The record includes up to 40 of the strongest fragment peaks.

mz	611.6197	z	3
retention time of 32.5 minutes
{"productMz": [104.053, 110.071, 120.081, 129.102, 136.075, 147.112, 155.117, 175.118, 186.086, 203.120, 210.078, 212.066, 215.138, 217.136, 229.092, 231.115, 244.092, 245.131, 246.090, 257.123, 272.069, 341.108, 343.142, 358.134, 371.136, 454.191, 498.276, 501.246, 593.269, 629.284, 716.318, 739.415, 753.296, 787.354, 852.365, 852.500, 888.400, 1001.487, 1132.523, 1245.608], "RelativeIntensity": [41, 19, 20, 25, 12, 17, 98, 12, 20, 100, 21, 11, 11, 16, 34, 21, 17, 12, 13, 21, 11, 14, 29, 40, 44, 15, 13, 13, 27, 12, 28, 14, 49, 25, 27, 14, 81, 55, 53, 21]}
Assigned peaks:
- 104.05: Imm-M
- 110.07: Imm-H
- 129.10: y1-18
- 147.11: y1
- 203.12: a2
- 215.14: internal-IT
- 217.14: internal-LM-28
- 229.09: internal-NN
- 231.12: b2
- 244.09: internal-NE
- 245.13: internal-LM
- 246.09: internal-MN
- 358.13: internal-NNE
- 501.25: y9(2+)
- 629.28: y5
- 716.32: y6
- 787.35: y7
- 888.40: y8
- 1001.49: y9
- 1132.52: y10
- 1245.61: y11
Top hit: VMNNELMITASHESEK (99%)
Formula: C75H125N21O28S2
Monoisotopic mass: 1831.8444 Da
Precursor mass error: -3.9 ppm
Share of listed intensity explained: 58%
Measured neutral mass: 1831.837 Da

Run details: Species sampled: Actinia fragacea. Enzyme: trypsin. These are HCD spectra acquired on Q Exactive HF.